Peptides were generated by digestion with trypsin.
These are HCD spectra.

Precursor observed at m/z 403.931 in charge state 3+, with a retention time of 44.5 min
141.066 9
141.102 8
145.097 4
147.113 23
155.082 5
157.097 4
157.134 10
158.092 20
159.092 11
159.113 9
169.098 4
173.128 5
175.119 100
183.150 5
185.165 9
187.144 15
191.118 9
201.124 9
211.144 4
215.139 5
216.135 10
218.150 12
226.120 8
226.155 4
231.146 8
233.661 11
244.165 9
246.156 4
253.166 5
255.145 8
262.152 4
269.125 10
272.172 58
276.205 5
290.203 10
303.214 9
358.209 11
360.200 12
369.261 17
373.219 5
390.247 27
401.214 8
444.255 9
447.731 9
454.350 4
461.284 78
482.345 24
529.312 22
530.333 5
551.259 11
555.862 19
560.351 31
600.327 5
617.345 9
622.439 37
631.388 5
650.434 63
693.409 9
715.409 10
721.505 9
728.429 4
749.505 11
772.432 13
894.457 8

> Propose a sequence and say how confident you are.
VLRLPAVASKR
Match confidence: confident

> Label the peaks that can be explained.
PA-CO internal at 141.102, y1-NH3+ at 158.092, PA internal at 169.098, y1+ at 175.119, LP-CO internal at 183.150, a2+ at 185.165, LP internal at 211.144, SK internal at 216.135, y4++ at 231.146, b5++ at 290.203, y2+ at 303.214, b3+ at 369.261, y3-NH3+ at 373.219, y3+ at 390.247, y4-NH3+ at 444.255, a4+ at 454.350, y4+ at 461.284, b4+ at 482.345, y10++ at 555.862, y5+ at 560.351, a6+ at 622.439, y6+ at 631.388, b6+ at 650.434, a7+ at 721.505, b7+ at 749.505

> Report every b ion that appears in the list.
b3, b4, b5, b6 and b7.

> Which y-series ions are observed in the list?
y1, y2, y3, y4, y5, y6 and y10.

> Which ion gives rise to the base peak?
The peak at m/z 175.119 is y1+: the last residue (R), charge 1+.